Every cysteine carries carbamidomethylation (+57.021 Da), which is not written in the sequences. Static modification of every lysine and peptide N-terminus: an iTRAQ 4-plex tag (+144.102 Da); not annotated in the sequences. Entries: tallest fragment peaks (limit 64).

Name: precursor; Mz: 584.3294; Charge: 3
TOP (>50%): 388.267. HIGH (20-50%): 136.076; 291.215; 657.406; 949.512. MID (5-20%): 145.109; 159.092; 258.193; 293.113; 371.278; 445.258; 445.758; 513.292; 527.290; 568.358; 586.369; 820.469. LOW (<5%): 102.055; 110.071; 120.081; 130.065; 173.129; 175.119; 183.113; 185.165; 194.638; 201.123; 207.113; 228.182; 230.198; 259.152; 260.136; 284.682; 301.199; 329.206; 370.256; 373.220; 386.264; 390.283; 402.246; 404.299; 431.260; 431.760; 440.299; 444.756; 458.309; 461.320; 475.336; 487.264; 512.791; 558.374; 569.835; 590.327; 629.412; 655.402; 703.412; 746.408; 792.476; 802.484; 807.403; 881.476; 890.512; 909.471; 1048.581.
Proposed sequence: LISQAYEVLSDPK
Assignment confidence: 99%
Modified residues: only the fixed ones
Elemental formula: C74[13C]6H131N17[15N]2O24
Monoisotopic mass: 1749.9756 Da
Error: -5.3 ppm
Share of listed intensity explained: 73%
Taxon: Mus musculus
Neutral mass: 1749.966 Da
Order not shown by the fragments: S10-D11
Assignments: y1 (291.215), y2 (388.267), y2++ (194.638), y4 (590.327), y5 (703.412), y6 (802.484), b1 (258.193), b2 (371.278), b3 (458.309), b4 (586.369), b5 (657.406), b6 (820.469), b7 (949.512), b8 (1048.581), y2-H2O (370.256), b3-H2O (440.299), b4-H2O (568.358), a1 (230.198), a4 (558.374), a5 (629.412), a6 (792.476), internal IS-CO (173.129), internal IS-H2O (183.113), internal IS (201.123), internal YE (293.113), imm(E) (102.055), imm(Y) (136.076), cleaved tag (145.109)

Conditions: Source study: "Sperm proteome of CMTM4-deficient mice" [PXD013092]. The sample material stems from Mus musculus. Digestion: trypsin. Run on Q Exactive.